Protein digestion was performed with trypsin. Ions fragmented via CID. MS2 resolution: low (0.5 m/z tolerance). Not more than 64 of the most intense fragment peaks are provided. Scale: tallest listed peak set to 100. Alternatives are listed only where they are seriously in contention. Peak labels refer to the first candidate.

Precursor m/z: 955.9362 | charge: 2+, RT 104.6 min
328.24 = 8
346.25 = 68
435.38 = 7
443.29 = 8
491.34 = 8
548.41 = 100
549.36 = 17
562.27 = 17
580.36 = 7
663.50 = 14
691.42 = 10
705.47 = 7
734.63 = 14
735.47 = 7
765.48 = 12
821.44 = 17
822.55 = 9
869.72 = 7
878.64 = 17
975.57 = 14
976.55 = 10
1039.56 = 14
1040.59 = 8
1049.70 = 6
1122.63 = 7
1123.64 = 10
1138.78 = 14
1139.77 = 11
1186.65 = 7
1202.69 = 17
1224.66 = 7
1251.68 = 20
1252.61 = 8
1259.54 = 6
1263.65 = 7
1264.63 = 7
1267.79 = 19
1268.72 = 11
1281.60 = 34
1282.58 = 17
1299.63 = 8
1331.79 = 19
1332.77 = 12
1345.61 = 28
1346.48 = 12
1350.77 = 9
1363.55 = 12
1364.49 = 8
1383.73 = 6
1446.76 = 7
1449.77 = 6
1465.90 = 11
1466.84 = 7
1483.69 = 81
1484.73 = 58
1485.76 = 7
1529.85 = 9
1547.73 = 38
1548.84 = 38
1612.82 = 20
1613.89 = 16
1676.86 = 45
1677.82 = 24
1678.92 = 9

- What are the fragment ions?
  548.41: y4 | 346.25: b3-H2O | 1676.86: y14 | 1548.84: y13 isotope | 1547.73: y13 | 1345.61: b12-H2O | 1677.82: y14 isotope | 1331.79: y11 | 821.44: y7 | 878.64: y15-H2O^2+ | 549.36: y4 isotope | 1202.69: y10 | 562.27: b5-H2O | 663.50: y5 | 734.63: y6 | 1039.56: y9 | 1346.48: b12-H2O isotope | 765.48: y13-H2O^2+ | 1332.77: y11 isotope | 1363.55: b12 | 691.42: b6-H2O | 1529.85: y13-H2O | 822.55: y7 isotope | 1040.59: y9 isotope | 1364.49: b12 isotope | 1446.76: y12 | 735.47: y6 isotope | 580.36: b5 | 435.38: y3

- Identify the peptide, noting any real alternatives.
  HPETDEYM(+15.99)ASADLFLR, high

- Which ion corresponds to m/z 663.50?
  Peak m/z 663.50 -> y5: the last 5 residues (DLFLR), charge 1+.

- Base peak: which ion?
  m/z 548.41 is assigned as y4, that is, the last 4 residues (LFLR), charge 1+.

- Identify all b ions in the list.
  b5 and b12.

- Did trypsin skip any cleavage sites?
  No missed cleavages.